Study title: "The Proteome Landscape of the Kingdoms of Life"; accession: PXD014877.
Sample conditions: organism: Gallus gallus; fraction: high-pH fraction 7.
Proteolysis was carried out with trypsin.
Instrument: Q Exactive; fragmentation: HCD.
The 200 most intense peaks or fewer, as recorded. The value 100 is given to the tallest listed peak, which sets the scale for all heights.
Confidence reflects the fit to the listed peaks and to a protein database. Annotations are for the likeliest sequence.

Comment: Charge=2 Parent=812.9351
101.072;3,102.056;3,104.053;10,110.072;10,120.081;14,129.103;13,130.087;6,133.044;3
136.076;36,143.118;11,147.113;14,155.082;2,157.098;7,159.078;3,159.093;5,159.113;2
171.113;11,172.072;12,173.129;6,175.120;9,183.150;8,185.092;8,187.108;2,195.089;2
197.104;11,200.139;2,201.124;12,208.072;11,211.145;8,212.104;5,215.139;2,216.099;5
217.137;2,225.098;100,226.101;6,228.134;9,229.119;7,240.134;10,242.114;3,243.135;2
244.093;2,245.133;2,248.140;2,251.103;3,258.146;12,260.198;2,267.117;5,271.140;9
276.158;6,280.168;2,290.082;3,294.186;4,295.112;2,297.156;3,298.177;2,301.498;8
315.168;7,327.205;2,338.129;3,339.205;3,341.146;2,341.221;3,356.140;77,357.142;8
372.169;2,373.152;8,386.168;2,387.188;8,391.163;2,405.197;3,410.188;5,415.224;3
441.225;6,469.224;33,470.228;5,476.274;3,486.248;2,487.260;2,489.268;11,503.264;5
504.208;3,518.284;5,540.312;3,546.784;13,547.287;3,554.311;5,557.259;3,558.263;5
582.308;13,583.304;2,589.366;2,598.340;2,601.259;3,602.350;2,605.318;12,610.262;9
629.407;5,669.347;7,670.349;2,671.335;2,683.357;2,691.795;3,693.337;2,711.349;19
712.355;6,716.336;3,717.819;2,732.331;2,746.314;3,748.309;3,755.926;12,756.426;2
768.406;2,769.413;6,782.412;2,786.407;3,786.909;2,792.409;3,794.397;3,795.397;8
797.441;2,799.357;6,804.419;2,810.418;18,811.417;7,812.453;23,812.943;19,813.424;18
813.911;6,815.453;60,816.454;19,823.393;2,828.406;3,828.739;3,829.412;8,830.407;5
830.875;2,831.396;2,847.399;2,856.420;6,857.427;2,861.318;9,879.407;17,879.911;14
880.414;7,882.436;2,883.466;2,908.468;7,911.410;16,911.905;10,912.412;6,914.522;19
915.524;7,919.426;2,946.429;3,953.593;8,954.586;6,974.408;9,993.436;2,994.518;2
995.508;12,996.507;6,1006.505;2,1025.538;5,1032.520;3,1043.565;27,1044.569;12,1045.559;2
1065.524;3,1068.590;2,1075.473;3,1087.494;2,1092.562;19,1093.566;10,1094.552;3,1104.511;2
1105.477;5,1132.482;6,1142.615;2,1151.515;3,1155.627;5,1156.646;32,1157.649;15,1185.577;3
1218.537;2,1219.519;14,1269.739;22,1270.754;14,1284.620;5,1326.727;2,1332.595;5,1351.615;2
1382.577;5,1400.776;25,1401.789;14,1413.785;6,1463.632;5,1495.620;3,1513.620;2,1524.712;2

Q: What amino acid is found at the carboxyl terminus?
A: K, lysine.

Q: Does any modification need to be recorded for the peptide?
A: Modifications to report: none.

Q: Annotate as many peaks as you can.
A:
147.11: y1
276.16: y2
405.20: y3
518.28: y4
605.32: y5
815.45: y7
914.52: y8
1043.57: y9
1156.65: y10
1269.74: y11
1400.78: y12
769.41: y13 2+
225.10: b2
356.14: b3
469.22: b4
582.31: b5
711.35: b6
810.42: b7
129.10: y1-H2O
130.09: y1-NH3
258.15: y2-H2O
387.19: y3-H2O
797.44: y7-H2O
338.13: b3-H2O
693.34: b6-H2O
792.41: b7-H2O
197.10: a2
554.31: a5
683.36: a6
804.42: prec-NH3 2+
173.13: int(LS-CO)
183.15: int(PL-CO)
201.12: int(LS)
211.15: int(PL)
215.14: int(LE-CO)
217.14: int(ML-CO)
229.12: int(EV)
243.14: int(LE)
245.13: int(ML)
280.17: int(PLS-H2O)
298.18: int(PLS)
487.26: int(MLLE)
669.35: int(PLSLEE)
102.06: Imm-E
104.05: Imm-M
110.07: Imm-H
226.10: b2 isotope
357.14: b3 isotope
470.23: b4 isotope
670.35: int(PLSLEE) isotope
712.36: b6 isotope
811.42: b7 isotope
816.45: y7 isotope
915.52: y8 isotope
1044.57: y9 isotope
1157.65: y10 isotope
1401.79: y12 isotope

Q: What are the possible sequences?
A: SHMLLEVPLSLEEK
How sure: confident

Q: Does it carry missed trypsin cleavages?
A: None were missed.

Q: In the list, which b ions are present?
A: b2, b3, b4, b5, b6 and b7.

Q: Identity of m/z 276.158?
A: m/z 276.158 is assigned as y2, that is, the last 2 residues (EK), charge 1+.

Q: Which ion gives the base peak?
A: The signal at m/z 225.098 is annotated b2: the first 2 residues (SH), charge 1+.